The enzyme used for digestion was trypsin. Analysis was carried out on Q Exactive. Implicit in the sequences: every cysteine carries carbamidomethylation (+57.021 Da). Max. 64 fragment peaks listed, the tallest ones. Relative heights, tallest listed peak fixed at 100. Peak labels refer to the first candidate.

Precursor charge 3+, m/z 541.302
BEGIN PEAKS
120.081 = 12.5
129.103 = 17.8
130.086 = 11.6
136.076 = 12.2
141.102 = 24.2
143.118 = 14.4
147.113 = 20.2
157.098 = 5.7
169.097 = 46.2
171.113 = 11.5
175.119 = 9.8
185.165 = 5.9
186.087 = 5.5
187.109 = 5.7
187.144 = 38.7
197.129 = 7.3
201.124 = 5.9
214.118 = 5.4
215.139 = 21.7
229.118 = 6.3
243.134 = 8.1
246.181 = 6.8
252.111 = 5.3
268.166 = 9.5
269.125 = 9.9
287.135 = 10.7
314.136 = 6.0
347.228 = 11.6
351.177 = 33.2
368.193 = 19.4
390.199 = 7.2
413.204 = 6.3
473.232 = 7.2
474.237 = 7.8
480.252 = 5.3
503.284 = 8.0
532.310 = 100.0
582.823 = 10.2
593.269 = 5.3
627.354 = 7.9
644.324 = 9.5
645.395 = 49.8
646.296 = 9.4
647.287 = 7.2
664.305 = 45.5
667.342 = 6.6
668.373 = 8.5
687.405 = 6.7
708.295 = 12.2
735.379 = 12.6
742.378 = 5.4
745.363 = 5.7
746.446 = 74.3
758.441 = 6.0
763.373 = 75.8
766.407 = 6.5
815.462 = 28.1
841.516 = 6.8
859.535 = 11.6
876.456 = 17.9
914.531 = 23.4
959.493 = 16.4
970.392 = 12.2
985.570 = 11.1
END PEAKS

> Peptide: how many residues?
Peptide length = 15 residues.

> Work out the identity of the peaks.
147.11	y1
246.18	y2
347.23	y3
532.31	y5
645.40	y6
746.45	y7
214.12	b2
351.18	b3
664.31	b6
763.37	b7
876.46	b8
129.10	y1-H2O
130.09	y1-NH3
841.52	y8-H2O
627.35	y12-H2O²⁺
646.30	b6-H2O
745.36	b7-H2O
959.49	b9-H2O
480.25	b9-H2O²⁺
735.38	a7
143.12	int. IG-CO
171.11	int. IG
186.09	int. GQ
187.14	int. LT-CO
197.13	int. LT-H2O
201.12	int. TV
215.14	int. LT
229.12	int. EV
252.11	int. NH
269.13	int. GQT-H2O
287.14	int. GQT
314.14	int. PSE
413.20	int. PSEV

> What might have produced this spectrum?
{"VNHPSEVLTIGQTVK": "99%"}